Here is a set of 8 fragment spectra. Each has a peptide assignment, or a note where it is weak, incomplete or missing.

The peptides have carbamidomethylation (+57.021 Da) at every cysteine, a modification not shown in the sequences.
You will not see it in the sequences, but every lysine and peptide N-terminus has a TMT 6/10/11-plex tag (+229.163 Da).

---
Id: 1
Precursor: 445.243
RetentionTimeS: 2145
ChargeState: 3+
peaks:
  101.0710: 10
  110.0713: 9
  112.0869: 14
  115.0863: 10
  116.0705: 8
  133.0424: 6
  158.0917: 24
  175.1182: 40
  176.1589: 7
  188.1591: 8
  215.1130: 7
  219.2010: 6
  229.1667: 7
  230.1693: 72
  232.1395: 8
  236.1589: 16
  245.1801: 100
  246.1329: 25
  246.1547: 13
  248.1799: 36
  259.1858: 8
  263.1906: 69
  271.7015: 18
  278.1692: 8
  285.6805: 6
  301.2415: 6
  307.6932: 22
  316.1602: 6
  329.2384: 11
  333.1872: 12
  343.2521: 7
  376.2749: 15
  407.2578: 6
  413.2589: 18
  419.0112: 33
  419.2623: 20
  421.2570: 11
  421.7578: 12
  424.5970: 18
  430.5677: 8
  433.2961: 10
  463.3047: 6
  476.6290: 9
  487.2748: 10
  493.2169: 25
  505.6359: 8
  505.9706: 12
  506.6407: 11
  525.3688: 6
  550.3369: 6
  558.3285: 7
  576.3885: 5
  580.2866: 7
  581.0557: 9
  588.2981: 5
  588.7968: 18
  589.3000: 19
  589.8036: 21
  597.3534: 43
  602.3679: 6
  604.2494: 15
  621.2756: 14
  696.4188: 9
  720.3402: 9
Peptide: IRDVQCTGR
Match confidence: near certain, 99%
Theoretical neutral mass: 1332.7135 Da
Matched peaks: {"imm. Q": 101.0710, "imm. R-NH3": 112.0869, "imm. C(cam)": 133.0424, "y1-NH3": 158.0917, "y1": 175.1182, "y2-NH3": 215.1130, "whole tag": 230.1693, "y2": 232.1395, "b3 2+": 307.6932, "y3-NH3": 316.1602, "y3": 333.1872, "b1": 343.2521, "b5 2+": 421.2570, "b5 2+ isotope": 421.7578, "y4": 493.2169, "b3-NH3": 597.3534, "y5-NH3": 604.2494, "y5": 621.2756, "b4-NH3": 696.4188, "y6": 720.3402}

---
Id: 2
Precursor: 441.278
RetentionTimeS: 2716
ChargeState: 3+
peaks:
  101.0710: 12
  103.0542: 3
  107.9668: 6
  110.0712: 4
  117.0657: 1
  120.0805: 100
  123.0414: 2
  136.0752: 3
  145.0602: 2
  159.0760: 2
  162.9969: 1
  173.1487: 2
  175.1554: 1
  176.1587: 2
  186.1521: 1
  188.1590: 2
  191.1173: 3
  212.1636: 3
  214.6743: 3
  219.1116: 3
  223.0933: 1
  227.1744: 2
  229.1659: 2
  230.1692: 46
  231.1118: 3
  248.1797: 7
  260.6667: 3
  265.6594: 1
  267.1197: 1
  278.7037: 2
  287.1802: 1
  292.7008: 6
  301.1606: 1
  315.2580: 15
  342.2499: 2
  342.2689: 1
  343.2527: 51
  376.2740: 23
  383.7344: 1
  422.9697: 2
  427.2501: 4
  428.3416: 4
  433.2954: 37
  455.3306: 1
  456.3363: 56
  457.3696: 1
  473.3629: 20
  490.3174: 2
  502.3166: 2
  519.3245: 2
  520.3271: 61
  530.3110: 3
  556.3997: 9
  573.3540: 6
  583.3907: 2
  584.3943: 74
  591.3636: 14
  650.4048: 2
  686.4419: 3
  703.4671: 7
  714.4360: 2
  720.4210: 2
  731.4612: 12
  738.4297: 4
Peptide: IIQFASGK
Match confidence: near certain, 99%
Theoretical neutral mass: 1320.8171 Da
Matched peaks: {"imm. Q": 101.0710, "SG-CO internal": 117.0657, "imm. F": 120.0805, "SG internal": 145.0602, "AS internal": 159.0760, "FA-CO internal": 191.1173, "FA internal": 219.1116, "whole tag": 230.1692, "y3 2+": 260.6667, "y4-H2O 2+": 287.1802, "a1": 315.2580, "b1": 343.2527, "y1": 376.2740, "a2": 428.3416, "y2": 433.2954, "b2": 456.3363, "y3-H2O": 502.3166, "y3": 520.3271, "a3": 556.3997, "y4-H2O": 573.3540, "b3": 584.3943, "y4": 591.3636, "a4": 703.4671, "b4-NH3": 714.4360, "y5-H2O": 720.4210, "b4": 731.4612, "y5": 738.4297}

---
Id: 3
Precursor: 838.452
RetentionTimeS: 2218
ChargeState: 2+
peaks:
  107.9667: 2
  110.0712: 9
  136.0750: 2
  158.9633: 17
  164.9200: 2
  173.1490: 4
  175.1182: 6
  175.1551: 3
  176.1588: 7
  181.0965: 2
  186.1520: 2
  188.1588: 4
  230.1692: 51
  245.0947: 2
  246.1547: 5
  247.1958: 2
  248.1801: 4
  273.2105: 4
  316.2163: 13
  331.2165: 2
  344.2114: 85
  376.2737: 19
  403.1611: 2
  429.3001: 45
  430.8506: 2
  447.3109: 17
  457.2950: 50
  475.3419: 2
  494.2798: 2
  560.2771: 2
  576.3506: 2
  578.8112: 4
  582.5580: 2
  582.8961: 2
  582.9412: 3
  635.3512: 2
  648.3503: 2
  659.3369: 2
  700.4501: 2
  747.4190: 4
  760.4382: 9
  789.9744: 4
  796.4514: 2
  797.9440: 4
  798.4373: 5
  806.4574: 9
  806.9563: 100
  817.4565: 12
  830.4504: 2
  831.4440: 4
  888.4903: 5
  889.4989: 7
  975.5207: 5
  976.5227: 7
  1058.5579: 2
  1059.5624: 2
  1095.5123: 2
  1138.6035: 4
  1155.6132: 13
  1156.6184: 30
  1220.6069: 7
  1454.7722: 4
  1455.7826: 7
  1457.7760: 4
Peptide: NIPM[Oxidation]SAGPSEAK
Match confidence: near certain, 99%
Theoretical neutral mass: 1674.9017 Da
Matched peaks: {"whole tag": 230.1692, "PM[Oxidation] internal": 245.0947, "a1": 316.2163, "b1": 344.2114, "y1": 376.2737, "PM[Oxidation]SA internal": 403.1611, "a2": 429.3001, "y2": 447.3109, "b2": 457.2950, "y3": 576.3506, "y5": 760.4382, "p-CH4SO 2+": 806.4574, "y6": 817.4565, "y7": 888.4903, "y8": 975.5207, "y9-CH4SO": 1058.5579, "y9-CH4SO isotope": 1059.5624, "y10-CH4SO": 1155.6132}

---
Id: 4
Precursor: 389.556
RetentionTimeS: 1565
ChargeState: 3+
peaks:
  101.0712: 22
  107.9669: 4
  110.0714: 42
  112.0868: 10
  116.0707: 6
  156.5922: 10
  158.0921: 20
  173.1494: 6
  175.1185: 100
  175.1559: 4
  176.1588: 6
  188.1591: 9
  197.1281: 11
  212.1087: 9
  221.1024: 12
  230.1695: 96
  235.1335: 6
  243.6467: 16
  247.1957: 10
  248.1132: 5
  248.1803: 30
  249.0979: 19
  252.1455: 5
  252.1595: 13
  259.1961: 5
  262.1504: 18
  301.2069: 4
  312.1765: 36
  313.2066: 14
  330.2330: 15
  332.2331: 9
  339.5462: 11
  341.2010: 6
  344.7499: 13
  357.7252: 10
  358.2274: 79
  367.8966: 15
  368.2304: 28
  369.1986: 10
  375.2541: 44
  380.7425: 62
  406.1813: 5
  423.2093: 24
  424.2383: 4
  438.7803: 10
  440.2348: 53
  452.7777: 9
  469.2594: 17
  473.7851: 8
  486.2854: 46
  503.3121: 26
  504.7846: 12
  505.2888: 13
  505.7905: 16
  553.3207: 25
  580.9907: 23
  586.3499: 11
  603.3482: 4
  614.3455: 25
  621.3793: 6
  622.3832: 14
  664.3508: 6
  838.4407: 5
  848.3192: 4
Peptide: QQQLQHR
Match confidence: likely, 70%
Other candidates: QQQIQHR [long shot, 25%]
The I/L forms fit the peaks equally well.
Matched peaks, assuming the first: {"imm. Q": 101.0712, "imm. H": 110.0714, "imm. R-NH3": 112.0868, "y2 2+": 156.5922, "y1-NH3": 158.0921, "y1": 175.1185, "y3-NH3 2+": 212.1087, "whole tag": 230.1695, "y2": 312.1765, "a1": 330.2330, "b1": 358.2274, "y3-NH3": 423.2093, "y3": 440.2348, "b2-NH3": 469.2594, "b2": 486.2854, "y4": 553.3207, "a3": 586.3499, "b3": 614.3455, "y5-NH3": 664.3508}

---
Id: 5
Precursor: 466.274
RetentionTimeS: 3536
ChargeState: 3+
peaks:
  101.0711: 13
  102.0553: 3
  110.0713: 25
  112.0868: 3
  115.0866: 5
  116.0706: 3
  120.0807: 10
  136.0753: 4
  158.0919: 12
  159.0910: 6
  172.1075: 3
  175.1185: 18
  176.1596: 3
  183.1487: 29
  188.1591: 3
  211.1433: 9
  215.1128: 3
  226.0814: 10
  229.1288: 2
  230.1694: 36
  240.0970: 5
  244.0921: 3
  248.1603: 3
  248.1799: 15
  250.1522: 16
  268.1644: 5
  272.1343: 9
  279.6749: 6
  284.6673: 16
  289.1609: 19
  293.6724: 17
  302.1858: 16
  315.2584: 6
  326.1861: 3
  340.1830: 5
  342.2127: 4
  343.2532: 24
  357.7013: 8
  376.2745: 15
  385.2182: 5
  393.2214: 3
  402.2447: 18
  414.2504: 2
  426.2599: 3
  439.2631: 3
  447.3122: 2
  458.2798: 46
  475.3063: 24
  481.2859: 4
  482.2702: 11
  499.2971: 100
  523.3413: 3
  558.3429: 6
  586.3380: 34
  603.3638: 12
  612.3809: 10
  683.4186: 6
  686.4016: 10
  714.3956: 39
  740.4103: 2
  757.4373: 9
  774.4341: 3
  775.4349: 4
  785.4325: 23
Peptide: LDQQALPLGGR
Match confidence: near certain, 99%
Theoretical neutral mass: 1395.8037 Da
Matched peaks: {"imm. Q": 101.0711, "imm. R-NH3": 112.0868, "y1-NH3": 158.0919, "y1": 175.1185, "LP-CO internal": 183.1487, "LP internal": 211.1433, "y2-NH3": 215.1128, "whole tag": 230.1694, "DQ internal": 244.0921, "y5 2+": 250.1522, "PLG internal": 268.1644, "y3-NH3": 272.1343, "y3": 289.1609, "a1": 315.2584, "y7 2+": 342.2127, "b1": 343.2532, "y4-NH3": 385.2182, "y4": 402.2447, "b2": 458.2798, "y5-NH3": 482.2702, "y5": 499.2971, "a3": 558.3429, "b3": 586.3380, "y6": 612.3809, "y7": 683.4186, "a4": 686.4016, "b4": 714.3956, "a5": 757.4373, "b5": 785.4325}

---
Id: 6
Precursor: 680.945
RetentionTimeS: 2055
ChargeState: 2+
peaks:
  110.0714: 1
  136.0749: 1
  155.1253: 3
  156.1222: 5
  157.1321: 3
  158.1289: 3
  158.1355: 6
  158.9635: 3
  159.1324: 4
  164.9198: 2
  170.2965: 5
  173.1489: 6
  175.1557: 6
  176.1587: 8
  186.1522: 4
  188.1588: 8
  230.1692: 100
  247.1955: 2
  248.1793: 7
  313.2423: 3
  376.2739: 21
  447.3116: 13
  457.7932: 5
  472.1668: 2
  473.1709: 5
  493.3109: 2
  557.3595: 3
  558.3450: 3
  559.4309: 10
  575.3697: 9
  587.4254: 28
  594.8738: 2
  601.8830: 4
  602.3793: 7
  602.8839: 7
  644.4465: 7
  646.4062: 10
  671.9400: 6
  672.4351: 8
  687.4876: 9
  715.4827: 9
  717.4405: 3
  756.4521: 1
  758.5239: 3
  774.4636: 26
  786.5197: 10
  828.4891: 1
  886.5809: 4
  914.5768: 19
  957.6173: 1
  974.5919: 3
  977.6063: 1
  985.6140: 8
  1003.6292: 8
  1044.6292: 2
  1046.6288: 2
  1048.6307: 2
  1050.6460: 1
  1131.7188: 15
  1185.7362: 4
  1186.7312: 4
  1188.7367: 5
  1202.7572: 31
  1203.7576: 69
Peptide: KGAAQAK
Match confidence: near certain, 99%
Theoretical neutral mass: 1359.8807 Da
Matched peaks: {"whole tag": 230.1692, "y1": 376.2739, "y2": 447.3116, "b5 2+": 457.7932, "b6 2+": 493.3109, "y3-H2O": 557.3595, "y3-NH3": 558.3450, "a1": 559.4309, "y3": 575.3697, "b1": 587.4254, "b2": 644.4465, "y4": 646.4062, "p-H2O 2+": 671.9400, "p-NH3 2+": 672.4351, "a3": 687.4876, "b3": 715.4827, "y5": 717.4405, "a4": 758.5239, "y6": 774.4636, "b4": 786.5197, "a5": 886.5809, "b5": 914.5768, "a6": 957.6173, "b6": 985.6140}

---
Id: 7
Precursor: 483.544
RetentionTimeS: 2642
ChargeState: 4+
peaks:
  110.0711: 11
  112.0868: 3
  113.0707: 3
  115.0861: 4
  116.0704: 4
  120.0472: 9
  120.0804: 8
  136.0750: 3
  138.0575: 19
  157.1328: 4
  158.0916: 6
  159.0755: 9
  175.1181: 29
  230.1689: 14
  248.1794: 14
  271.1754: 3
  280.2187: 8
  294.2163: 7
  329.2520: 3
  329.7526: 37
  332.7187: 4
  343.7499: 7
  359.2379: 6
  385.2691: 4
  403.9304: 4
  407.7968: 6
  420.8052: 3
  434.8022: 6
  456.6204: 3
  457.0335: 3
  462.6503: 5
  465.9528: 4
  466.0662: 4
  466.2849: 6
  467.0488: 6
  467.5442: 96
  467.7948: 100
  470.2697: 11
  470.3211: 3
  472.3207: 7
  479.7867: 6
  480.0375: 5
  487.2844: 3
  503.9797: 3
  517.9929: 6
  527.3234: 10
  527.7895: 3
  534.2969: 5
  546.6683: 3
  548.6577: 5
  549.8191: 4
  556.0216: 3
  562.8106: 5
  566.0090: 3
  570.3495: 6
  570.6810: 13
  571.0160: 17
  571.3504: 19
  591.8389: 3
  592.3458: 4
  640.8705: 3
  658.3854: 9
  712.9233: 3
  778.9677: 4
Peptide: KVM[Oxidation]VANRGEIAIR
Match confidence: very likely, 90%
Theoretical neutral mass: 1930.1552 Da
Matched peaks: {"imm. R-NH3": 112.0868, "y1-NH3": 158.0916, "y1": 175.1181, "whole tag": 230.1689, "y2-NH3": 271.1754, "b1 2+": 294.2163, "b2 2+": 343.7499, "y3": 359.2379, "p-CH4SO 4+": 467.5442, "p-CH4SO 4+ isotope": 467.7948, "y4": 472.3207, "b9 3+": 487.2844, "b11 3+": 548.6577, "y10 2+": 549.8191, "y6": 658.3854}

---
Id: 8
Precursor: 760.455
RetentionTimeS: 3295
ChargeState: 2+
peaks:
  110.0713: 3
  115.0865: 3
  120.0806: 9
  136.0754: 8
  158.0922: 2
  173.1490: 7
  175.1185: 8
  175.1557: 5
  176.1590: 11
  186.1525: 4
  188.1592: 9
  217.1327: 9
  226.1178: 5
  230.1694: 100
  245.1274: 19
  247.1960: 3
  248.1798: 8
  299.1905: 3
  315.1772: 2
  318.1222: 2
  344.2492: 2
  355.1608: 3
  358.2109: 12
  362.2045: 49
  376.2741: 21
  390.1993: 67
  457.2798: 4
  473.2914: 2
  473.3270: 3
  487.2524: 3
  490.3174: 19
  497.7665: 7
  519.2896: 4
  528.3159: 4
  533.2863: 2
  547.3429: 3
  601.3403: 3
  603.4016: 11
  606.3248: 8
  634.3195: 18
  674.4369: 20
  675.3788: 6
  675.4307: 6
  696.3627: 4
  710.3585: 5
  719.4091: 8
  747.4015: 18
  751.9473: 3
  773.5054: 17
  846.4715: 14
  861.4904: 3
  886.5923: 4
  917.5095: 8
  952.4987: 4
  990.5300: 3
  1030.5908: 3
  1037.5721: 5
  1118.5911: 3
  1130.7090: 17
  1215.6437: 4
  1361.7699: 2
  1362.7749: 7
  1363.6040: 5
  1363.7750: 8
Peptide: CPFIVALNK
Match confidence: near certain, 99%
Theoretical neutral mass: 1518.8998 Da
Matched peaks: {"imm. F": 120.0806, "PF-CO internal": 217.1327, "whole tag": 230.1694, "PF internal": 245.1274, "PFI internal": 358.2109, "a1": 362.2045, "y1": 376.2741, "b1": 390.1993, "PFIV internal": 457.2798, "y2-NH3": 473.2914, "b2": 487.2524, "y2": 490.3174, "PFIVA internal": 528.3159, "y3": 603.4016, "a3": 606.3248, "b3": 634.3195, "y4": 674.4369, "a4": 719.4091, "b4": 747.4015, "p-NH3 2+": 751.9473, "y5": 773.5054, "b5": 846.4715, "y6": 886.5923, "b6": 917.5095, "b7": 1030.5908, "y8": 1130.7090}

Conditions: The sample was sourced from Mus musculus. Recorded for this sample: material: CD4+ T cell blasts; extract: streptavidin affinity purification; mixed: p110δ-AviTag vs control pull-down, unstimulated vs TCR-stimulated. The proteins were cleaved with trypsin. Data were collected with HCD fragmentation on Q Exactive Plus.